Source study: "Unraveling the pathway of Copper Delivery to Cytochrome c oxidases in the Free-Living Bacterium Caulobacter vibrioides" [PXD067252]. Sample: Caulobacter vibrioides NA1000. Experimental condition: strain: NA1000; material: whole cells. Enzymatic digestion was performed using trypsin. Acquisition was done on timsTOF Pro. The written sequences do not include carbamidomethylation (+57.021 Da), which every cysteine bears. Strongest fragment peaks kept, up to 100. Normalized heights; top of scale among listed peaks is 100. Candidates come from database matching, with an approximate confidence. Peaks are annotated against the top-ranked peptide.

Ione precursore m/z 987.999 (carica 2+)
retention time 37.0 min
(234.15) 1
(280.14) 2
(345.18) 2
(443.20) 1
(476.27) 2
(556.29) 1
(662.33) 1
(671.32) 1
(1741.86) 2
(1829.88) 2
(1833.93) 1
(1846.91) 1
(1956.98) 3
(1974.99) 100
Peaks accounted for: y(2)+ (234.15) | b(3)+ (280.14) | y(3)-H2O+ (345.18) | b(4)+ (443.20) | y(4)+ (476.27) | b(5)+ (556.29) | y(6)+ (662.33) | b(6)+ (671.32) | b(15)+ (1741.86) | p+ (1974.99)
Putative peptide: AAHYLDFERPIADLESK (90%)
Modifications: none; Formula: C89H135N23O28; Backbone bonds with an ion: 7 of 16; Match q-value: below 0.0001; Protein: Acetyl-coenzyme A carboxylase carboxyl transferase subunit alpha (accA, B8H2N7); Residues: 2-18; Protein's organism: Caulobacter vibrioides; Neutral mass: 1973.983 Da